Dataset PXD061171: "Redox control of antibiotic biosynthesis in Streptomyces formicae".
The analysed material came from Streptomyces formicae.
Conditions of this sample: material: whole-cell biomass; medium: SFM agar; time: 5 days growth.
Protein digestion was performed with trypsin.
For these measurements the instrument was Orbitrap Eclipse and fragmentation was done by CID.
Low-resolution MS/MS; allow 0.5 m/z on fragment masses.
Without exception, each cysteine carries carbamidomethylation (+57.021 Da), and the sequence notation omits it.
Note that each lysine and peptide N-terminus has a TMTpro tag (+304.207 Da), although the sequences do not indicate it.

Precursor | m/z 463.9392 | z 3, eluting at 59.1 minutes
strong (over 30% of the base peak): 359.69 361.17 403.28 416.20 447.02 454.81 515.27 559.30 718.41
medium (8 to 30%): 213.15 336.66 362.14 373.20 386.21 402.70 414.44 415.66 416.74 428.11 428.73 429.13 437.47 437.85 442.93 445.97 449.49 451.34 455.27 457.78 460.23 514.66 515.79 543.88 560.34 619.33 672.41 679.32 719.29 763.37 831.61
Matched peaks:
361.17 → y3
460.23 → y4
559.30 → y5
672.41 → y6
336.66 → y6²⁺
386.21 → y7²⁺
619.33 → b4
718.41 → b5
359.69 → b5²⁺
831.61 → b6
416.20 → b6²⁺
515.79 → b8²⁺
543.88 → b9²⁺
560.34 → y5+i
719.29 → b5+i
Best hit: GEGAVIVVGER - very high
PTMs: only the fixed ones
Monoisotopic mass: 1388.7948 Da
Intensity explained: 45%
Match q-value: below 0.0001
From protein: NADH-quinone oxidoreductase (KY5_4713, A0A291QDF5)
Taxon: Streptomyces formicae